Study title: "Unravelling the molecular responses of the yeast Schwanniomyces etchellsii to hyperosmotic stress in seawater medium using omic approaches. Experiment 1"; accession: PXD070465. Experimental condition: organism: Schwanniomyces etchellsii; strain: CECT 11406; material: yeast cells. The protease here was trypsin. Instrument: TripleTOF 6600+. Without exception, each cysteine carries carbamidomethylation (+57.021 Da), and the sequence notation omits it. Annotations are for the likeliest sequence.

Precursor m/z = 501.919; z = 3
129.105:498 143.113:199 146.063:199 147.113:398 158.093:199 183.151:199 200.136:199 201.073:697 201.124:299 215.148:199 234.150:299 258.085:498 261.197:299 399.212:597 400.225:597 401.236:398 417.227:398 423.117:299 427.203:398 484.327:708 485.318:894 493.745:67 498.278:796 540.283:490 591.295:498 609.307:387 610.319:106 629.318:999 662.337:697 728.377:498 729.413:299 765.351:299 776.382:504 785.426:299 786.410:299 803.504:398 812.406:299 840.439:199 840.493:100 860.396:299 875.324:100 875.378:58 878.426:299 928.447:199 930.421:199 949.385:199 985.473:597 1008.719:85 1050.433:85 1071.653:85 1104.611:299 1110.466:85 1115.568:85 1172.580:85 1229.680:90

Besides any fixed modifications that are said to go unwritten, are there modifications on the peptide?
No, none to report.

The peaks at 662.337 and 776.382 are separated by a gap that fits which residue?
The spacing comes out at 114.045. That corresponds to asparagine (N), residue mass 114.043.

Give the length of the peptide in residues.
14 residues long.

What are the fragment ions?
y1 at 147.113, y5 at 591.295, y6 at 662.337, y7 at 776.382, y12++ at 610.319, b4 at 427.203, b5 at 540.283, b7 at 728.377, y8-NH3 at 860.396, b6-H2O at 609.307, a4 at 399.212

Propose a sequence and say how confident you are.
  HFAALSTNAEEVSK (high, 99%)

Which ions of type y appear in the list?
y1, y5, y6, y7 and y12.